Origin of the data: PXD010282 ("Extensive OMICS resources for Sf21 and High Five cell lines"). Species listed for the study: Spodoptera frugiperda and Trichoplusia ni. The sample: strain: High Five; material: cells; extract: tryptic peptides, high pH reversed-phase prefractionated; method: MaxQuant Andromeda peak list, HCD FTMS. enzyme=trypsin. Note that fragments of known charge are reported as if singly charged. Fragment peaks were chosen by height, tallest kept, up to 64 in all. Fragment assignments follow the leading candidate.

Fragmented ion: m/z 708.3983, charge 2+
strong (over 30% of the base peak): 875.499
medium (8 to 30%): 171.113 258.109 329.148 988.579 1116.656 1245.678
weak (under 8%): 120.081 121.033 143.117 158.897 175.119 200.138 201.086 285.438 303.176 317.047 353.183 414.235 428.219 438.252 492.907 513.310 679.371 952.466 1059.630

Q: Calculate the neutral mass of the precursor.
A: A neutral mass of 1414.782 Da follows from (m/z − 1.00728) × 2.

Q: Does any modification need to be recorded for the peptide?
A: None to report.

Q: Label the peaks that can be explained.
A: 175.119 [y1], 679.371 [y5], 875.499 [y7], 438.252 [y7(2+)], 988.579 [y8], 1059.630 [y9], 1116.656 [y10], 1245.678 [y11], 171.113 [b2], 428.219 [b5], 143.117 [a2], 201.086 [internal AE], 258.109 [internal AEG], 329.148 [internal AEGA]

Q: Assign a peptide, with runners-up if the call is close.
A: VAEGALPVYLLDR (prob. 0.99)

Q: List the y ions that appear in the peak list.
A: y1, y5, y7, y8, y9, y10 and y11.

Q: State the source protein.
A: Ribosome biogenesis protein NSA2 homolog (SFRICE_027142, A0A2H1WQN3, Spodoptera frugiperda), residues 80 to 92 (other genes whose proteins hold it: 2).

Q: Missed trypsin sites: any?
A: Missed sites: 0.

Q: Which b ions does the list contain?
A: b2 and b5.